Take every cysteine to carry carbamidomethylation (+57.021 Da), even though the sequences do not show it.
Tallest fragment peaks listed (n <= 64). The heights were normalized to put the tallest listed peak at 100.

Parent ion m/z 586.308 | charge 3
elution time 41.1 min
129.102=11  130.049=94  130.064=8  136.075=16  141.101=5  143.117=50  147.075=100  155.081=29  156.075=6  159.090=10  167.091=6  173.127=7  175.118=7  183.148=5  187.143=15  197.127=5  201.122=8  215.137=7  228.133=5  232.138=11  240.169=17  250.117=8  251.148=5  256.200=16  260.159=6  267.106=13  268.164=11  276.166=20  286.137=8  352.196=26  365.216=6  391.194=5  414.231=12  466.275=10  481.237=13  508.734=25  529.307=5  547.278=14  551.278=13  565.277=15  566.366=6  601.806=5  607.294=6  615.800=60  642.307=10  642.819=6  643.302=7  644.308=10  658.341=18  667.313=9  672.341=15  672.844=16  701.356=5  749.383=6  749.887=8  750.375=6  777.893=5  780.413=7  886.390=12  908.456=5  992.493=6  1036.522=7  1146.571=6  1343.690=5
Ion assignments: y1-17 (130.049), y1 (147.075), internal-PG (155.081), imm W (159.090), a2 (187.143), b2-18 (197.127), b2 (215.137), internal-LH (251.148), y2 (260.159), internal-HE (267.106), internal-GIP (268.164), b3 (352.196), y4 (414.231), b4 (481.237), b10-17^2 (607.294), b10^2 (615.800), b5 (667.313), b11^2 (672.341), b11^2 13C (672.844), b13^2 (749.383), b13^2 13C (749.887), b7 (908.456), b8 (1036.522), b11 (1343.690)
Ranked matches:
- TLHEWLQQHGIPGLQ, 0.99
PTMs: none | Elemental formula: C80H121N23O22 | Monoisotopic mass: 1755.9057 Da | Intensity explained: 54% | Bond coverage: 10 of 14 | Taxon: Homo sapiens | Termini: one end was not made by the enzyme | Residues whose order the peaks leave open: T1-L2, L6-Q7, H9-G10, P12-G13

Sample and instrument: The analysed material came from Homo sapiens. Experimental condition: strain: HepG2; material: cell lysate; genotype: stable expression of FLAG-tagged CAD; treatment: pull-down with bait FLAG-CAD; extract: anti-FLAG M2 affinity purification, on-bead tryptic digest. The peptides come from proteins digested with trypsin. Precursors were fragmented using HCD; instrument: Q Exactive.